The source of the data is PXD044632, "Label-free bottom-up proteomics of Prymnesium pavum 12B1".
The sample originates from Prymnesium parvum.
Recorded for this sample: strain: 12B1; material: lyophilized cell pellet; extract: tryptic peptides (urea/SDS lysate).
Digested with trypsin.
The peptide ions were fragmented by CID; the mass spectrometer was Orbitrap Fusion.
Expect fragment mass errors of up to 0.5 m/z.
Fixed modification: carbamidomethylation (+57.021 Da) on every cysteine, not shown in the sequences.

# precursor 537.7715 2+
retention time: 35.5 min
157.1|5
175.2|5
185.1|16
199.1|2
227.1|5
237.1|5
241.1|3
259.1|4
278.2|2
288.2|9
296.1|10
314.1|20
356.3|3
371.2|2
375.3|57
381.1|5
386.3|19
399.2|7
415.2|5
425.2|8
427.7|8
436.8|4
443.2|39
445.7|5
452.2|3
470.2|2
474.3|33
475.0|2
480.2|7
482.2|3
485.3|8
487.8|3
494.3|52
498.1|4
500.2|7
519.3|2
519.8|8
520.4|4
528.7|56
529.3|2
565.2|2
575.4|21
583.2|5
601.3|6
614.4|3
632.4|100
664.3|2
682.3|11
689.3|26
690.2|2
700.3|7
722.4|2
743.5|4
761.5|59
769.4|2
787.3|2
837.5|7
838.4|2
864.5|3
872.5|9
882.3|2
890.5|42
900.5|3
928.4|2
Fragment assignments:
- y6, 632.4
- y7, 761.5
- y3, 375.3
- prec-H2O^2, 528.7
- y9^2, 494.3
- y8, 890.5
- b4, 443.2
- y4, 474.3
- y5, 575.4
- b3, 314.1
- b2, 185.1
- b7-H2O, 682.3
- b3-H2O, 296.1
- y8-H2O or a9, 872.5
- y2, 288.2
- b4-H2O, 425.2
- b7, 700.3
- b5, 500.2
- b6, 601.3
- y1, 175.2
- a4, 415.2
- y8^2, 445.7
- b6-H2O, 583.2
- y7-H2O, 743.5
- b5-H2O, 482.2
- y6-H2O, 614.4
- b9, 900.5
- b8-H2O, 769.4
- b8, 787.3
Proposed sequence: SPEEGTVSIR
Certainty: 0.99
Alternative assignments: n/a
Mods: none
Monoisotopic mass: 1073.5353 Da
Mass error: -6.4 ppm
Backbone bonds with an ion: 9 of 9
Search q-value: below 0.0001
Protein's organism: Prymnesium parvum
Neutral mass: 1073.528 Da
Stretches of unproven order: none